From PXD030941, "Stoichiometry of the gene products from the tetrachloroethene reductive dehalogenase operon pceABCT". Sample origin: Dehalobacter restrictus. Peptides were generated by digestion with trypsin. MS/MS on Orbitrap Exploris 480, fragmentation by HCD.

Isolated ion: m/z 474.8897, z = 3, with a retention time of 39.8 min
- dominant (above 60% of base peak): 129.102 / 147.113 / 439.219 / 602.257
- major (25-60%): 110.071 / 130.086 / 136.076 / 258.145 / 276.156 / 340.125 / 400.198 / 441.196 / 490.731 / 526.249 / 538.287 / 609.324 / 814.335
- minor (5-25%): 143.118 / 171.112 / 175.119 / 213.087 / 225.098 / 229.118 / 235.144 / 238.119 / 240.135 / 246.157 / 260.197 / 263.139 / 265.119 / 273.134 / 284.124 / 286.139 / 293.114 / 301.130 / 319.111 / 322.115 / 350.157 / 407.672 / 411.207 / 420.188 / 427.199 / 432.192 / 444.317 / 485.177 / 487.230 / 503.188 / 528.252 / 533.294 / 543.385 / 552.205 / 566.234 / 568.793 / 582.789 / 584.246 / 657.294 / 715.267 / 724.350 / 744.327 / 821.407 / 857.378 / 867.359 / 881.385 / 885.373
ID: VYHSDPDAVYEK (confidence 99%)
Monoisotopic mass: 1421.6463 Da; Precursor mass error: +0.7 ppm; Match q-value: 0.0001; Protein match: 3-isopropylmalate dehydratase large subunit (leuC, A0A857DJJ4); Residues: 249-260; Protein's organism: Dehalobacter restrictus; Precursor neutral mass: 1421.647 Da; Residues whose order the peaks leave open: V1-Y2
Ions assigned:
imm(H): 110.071
y1-H2O+: 129.102
y1-NH3+: 130.086
imm(Y): 136.076
int. AV-CO: 143.118
y1+: 147.113
int. AV: 171.112
int. DP: 213.087
int. HS: 225.098
a2+: 235.144
y2-H2O+: 258.145
b2+: 263.139
int. YE-CO: 265.119
int. YH-CO: 273.134
y2+: 276.156
int. PDA: 284.124
int. DAV: 286.139
int. YE: 293.114
int. YH: 301.130
int. HSD-H2O: 322.115
int. HSD: 340.125
b6++: 350.157
b3+: 400.198
b7++: 407.672
y7++: 411.207
y3+: 439.219
b4+: 487.230
int. YHSD: 503.188
y4+: 538.287
b5-H2O+: 584.246
b5+: 602.257
y5+: 609.324
y6+: 724.350
b7+: 814.335
y7+: 821.407
a8+: 857.378
b8-H2O+: 867.359
b8+: 885.373
Probable second peptide in the scan: RQQDESHVAILK, 3+, precursor 475.26. Ions: y2+ 260.197, y4+ 444.317, b4+ 528.252, y5+ 543.385, b5+ 657.294, b6+ 744.327, b7+ 881.385